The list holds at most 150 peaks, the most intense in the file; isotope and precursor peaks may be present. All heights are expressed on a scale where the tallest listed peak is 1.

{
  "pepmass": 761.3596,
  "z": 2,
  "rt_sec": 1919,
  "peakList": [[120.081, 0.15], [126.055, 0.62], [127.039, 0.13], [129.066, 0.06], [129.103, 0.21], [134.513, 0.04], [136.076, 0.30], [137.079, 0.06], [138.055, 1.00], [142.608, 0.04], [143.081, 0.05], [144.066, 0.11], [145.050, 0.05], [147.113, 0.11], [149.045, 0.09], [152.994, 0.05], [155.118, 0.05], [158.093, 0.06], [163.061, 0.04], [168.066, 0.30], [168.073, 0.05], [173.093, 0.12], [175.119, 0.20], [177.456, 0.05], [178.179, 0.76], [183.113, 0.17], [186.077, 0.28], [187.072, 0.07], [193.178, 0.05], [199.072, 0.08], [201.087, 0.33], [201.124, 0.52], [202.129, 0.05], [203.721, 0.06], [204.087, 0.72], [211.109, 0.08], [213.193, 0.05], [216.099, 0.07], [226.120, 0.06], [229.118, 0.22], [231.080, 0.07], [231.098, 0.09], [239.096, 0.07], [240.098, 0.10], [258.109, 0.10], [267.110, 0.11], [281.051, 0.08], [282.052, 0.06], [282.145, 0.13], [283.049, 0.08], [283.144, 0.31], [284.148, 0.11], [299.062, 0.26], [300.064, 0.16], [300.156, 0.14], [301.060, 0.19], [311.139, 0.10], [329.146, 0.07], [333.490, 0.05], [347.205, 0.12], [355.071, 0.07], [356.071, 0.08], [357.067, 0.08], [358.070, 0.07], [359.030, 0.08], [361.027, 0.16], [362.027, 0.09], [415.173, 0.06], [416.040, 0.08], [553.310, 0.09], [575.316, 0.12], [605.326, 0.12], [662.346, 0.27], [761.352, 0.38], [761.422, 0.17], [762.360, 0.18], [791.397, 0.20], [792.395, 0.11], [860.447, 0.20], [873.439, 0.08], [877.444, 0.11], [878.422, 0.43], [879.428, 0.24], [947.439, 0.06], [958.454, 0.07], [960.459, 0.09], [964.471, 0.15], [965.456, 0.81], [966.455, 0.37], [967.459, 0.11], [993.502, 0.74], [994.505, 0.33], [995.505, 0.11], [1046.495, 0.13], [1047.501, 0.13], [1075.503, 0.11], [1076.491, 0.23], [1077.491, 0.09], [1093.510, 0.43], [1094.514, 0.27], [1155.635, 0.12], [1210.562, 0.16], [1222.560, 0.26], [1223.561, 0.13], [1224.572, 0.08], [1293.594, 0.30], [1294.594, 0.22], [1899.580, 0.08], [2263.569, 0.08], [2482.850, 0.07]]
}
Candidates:
#1 EVAEQSSESVQ[Deamidated]TAR, 98%
Modifications: deamidation on Q11
Molecular formula: C60H100N18O28
Calculated mass: 1520.6954 Da
Error: +6.0 ppm
Source protein: Epsin-2 (Epn2, Q8CHU3)
Protein positions: 232-245
Measured neutral mass: 1520.705 Da
Order not shown by the fragments: E1-V2, V10-Q11, T12-A13
Explained peaks: 158.093 y1-NH3, 175.119 y1, 201.124 a2, 202.129 a2 13C, 211.109 b2-H2O, 229.118 b2, 282.145 b3-H2O, 300.156 b3, 329.146 internal AEQ, 347.205 y3, 575.316 y5, 662.346 y6, 761.352 parent^2, 791.397 y7, 792.395 y7 13C, 878.422 y8, 879.428 y8 13C, 947.439 y9-H2O, 965.456 y9, 966.455 y9 13C, 967.459 y9 13C2, 1075.503 y10-H2O, 1076.491 y10-NH3, 1077.491 y10-NH3 13C, 1093.510 y10, 1094.514 y10 13C, 1222.560 y11, 1223.561 y11 13C, 1224.572 y11 13C2, 1293.594 y12, 1294.594 y12 13C

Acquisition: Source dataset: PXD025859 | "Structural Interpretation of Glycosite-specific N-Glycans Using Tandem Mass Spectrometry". Recorded for this sample: organism: Mus musculus; material: brain; treatment: hexosaminidase. For digestion, trypsin was used. Instrument = Orbitrap Fusion Lumos; fragmentation = HCD.